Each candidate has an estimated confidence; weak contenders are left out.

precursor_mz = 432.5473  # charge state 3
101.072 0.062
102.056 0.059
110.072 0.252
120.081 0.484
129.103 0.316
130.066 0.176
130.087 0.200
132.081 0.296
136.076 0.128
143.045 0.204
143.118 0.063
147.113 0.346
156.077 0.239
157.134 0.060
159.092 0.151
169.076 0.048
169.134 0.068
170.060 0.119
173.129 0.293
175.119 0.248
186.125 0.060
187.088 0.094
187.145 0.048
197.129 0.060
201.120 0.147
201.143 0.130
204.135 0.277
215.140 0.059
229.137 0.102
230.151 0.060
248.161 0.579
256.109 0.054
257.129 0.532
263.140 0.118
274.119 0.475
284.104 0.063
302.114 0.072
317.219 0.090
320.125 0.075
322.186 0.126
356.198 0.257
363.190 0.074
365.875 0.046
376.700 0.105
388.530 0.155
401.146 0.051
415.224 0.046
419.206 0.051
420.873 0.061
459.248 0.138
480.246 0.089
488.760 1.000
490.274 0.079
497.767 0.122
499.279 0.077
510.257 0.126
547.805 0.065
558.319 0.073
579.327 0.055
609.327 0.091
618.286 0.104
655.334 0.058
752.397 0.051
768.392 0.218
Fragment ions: 102.056 immonium E, 110.072 immonium H, 120.081 immonium F, 159.092 immonium W, 175.119 y1, 274.119 a2, 284.104 b2-H2O, 302.114 b2, 322.186 y2, 376.700 y5(2+), 459.248 y3, 488.760 y7-H2O(2+), 497.767 y7(2+), 558.319 y4, 752.397 y5
Top candidate: DWELH(+57.02)VHFR
Confidence: 90%
Could also be: n/a
Molecular formula: C60H82N18O15
Share of listed intensity explained: 33%
Measured neutral mass: 1294.620 Da

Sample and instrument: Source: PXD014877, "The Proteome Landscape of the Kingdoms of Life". Experimental condition: organism: Gallus gallus; fraction: high-pH fraction 7. Enzymatic digestion was performed using trypsin. Setup: Q Exactive, HCD.